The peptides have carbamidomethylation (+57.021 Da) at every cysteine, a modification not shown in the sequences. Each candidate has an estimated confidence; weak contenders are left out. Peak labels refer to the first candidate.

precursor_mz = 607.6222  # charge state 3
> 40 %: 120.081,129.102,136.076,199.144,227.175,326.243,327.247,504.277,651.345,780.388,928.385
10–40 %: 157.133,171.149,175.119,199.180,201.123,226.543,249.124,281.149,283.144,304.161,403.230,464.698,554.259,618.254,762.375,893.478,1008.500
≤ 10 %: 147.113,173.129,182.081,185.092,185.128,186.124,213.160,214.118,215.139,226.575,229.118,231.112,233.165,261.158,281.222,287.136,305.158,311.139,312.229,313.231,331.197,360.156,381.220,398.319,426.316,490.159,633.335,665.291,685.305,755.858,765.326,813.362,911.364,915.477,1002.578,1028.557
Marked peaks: 120.081 (imm(F)); 136.076 (imm(Y)); 173.129 (TV-CO internal); 175.119 (y1); 201.123 (TV internal); 229.118 (DI internal); 231.112 (FT-H2O internal); 249.124 (FT internal); 283.144 (a2); 287.136 (y2-NH3); 304.161 (y2); 311.139 (b2); 403.230 (y3); 464.698 (b7²⁺); 490.159 (DMQD internal); 504.277 (y4); 554.259 (b4); 633.335 (y5-H2O); 651.345 (y5); 685.305 (b5); 755.858 (y12²⁺); 762.375 (y6-H2O); 780.388 (y6); 813.362 (b6); 893.478 (y7); 911.364 (b7-NH3); 928.385 (b7); 1008.500 (y8)
Candidate peptides:
#1 YFKDMQDIEFTVER (0.99)
Formula: C82H121N19O26S | Calculated monoisotopic mass: 1819.8451 Da | Explained intensity: 53% | Backbone bonds with an ion: 11 of 13 | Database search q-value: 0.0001 | Protein's organism: Fervidobacterium pennivorans

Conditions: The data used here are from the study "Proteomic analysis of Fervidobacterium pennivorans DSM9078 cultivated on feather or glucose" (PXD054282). The sample comes from Fervidobacterium pennivorans DSM 9078. Conditions of this sample: strain: DSM 9078; genome: CP003260. The peptides result from digestion with trypsin. What were the spectra measured on? Orbitrap Exploris 480.